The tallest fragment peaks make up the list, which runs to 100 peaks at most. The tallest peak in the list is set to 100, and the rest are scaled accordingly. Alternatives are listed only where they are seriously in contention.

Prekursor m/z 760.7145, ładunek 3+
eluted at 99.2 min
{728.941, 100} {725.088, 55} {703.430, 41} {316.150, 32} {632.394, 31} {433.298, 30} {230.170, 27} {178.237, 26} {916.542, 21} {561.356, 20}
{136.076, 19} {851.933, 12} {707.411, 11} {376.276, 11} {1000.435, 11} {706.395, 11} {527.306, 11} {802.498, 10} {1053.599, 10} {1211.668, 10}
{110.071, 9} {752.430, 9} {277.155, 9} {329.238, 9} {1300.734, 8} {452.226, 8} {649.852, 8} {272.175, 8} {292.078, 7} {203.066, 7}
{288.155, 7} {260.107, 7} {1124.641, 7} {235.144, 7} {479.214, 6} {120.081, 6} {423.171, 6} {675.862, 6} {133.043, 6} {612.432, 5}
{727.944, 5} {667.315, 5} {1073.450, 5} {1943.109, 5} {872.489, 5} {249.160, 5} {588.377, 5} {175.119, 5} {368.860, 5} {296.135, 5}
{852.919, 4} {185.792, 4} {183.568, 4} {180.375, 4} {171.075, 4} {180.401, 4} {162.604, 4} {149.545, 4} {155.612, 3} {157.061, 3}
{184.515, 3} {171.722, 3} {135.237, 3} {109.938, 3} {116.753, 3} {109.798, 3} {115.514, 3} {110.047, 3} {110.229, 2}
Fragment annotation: 376.276 (y1+ +K(tmt)), 433.298 (y2+ +G), 561.356 (y3+ +Q), 632.394 (y4+ +A), 703.430 (y5+ +A), 802.498 (y6+ +V), 916.542 (y7+ +N), 1053.599 (y8+ +H), 527.306 (y8++), 1124.641 (y9+ +A), 1211.668 (y10+ +S), 649.852 (y11++ +S), 706.395 (y12++ +I), 851.933 (y14++ +C(cam)M), 203.066 (b2+ +SD), 316.150 (b3+ +I), 479.214 (b4+ +Y), 288.155 (a3+), 249.160 (internal IY-CO), 260.107 (internal VC(cam)), 277.155 (internal IY), 292.078 (internal C(cam)M), 296.135 (internal SAH), 423.171 (internal YVC(cam)), 110.071 (immonium H), 133.043 (immonium C(cam)), 136.076 (immonium Y), 230.170 (intact tag)
First choice: SDIYVC(cam)MISSAHNVAAQGK(tmt)
P(correct): 0.99
Modified residues: carbamidomethylation on C6 and a TMT 6/10/11-plex tag on K19
Theoretical neutral mass: 2279.1241 Da
Mass error: -1.1 ppm
Explained intensity: 50%
Bonds covered: 16 of 18
Source protein: Rab GDP dissociation inhibitor (GDI2, A0ABI7Y7N5)
Residues: 330-348
Taxon: Felis catus
Neutral mass: 2279.122 Da

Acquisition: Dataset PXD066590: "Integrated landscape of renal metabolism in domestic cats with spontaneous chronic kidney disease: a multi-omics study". Derived from Felis catus. The digestion used trypsin. Acquisition was done on Orbitrap Fusion Lumos.